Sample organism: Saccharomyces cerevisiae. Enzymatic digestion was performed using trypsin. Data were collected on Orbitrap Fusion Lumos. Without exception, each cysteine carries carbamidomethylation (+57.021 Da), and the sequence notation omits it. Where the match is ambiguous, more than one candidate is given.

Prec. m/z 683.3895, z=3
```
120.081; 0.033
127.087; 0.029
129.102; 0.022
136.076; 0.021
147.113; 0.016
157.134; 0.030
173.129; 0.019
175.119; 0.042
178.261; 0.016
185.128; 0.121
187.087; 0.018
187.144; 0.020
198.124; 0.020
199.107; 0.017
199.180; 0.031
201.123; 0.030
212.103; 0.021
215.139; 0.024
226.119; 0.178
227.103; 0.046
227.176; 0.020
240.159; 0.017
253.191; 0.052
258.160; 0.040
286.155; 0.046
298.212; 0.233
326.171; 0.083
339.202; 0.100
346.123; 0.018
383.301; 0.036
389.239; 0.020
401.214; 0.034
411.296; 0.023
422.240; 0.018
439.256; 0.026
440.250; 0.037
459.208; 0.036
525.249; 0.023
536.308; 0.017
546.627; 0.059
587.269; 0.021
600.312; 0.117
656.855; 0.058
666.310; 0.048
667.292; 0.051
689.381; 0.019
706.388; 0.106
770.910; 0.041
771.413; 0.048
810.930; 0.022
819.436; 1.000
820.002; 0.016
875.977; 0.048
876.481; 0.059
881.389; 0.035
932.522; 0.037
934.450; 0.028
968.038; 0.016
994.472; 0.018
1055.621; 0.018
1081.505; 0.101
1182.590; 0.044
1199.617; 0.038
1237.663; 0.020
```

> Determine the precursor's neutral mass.
Take the m/z, subtract 1.00728, multiply what remains by 3, and you get 2047.147 Da.

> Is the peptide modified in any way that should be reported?
The answer is no.

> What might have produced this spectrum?
LALLPEVIPTPAFREPER, probability 0.99

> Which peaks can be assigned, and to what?
y1 +R at 175.119, y3 +PE at 401.214, y10 at 1199.617, y10^2 at 600.312, y11^2 +I at 656.855, y12^2 +V at 706.388, y13^2 +E at 770.910, y14^2 +P at 819.436, y15^2 +L at 875.977, y16^2 +L at 932.522, y17^2 +A at 968.038, b2 +LA at 185.128, b3 +L at 298.212, b4 +L at 411.296, y2-H2O at 286.155, y10-NH3 at 1182.590, y14-NH3^2 at 810.930, a2 at 157.134, a4 at 383.301, int. PT at 199.107, int. LL-CO at 199.180, int. PE at 227.103, int. LL at 227.176, int. PEV at 326.171, int. LPEV at 439.256, int. PEVIP at 536.308, F immonium at 120.081, y13^2 isotope at 771.413, y15^2 isotope at 876.481

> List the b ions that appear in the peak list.
b2, b3 and b4.

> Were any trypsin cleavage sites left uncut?
The chain stayed uncut after R14, which makes 1.

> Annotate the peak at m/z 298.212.
m/z 298.212 is labelled b3, which refers to the first 3 residues (LAL), charge 1+.

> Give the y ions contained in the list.
y1, y3, y10, y11, y12, y13, y14, y15, y16 and y17.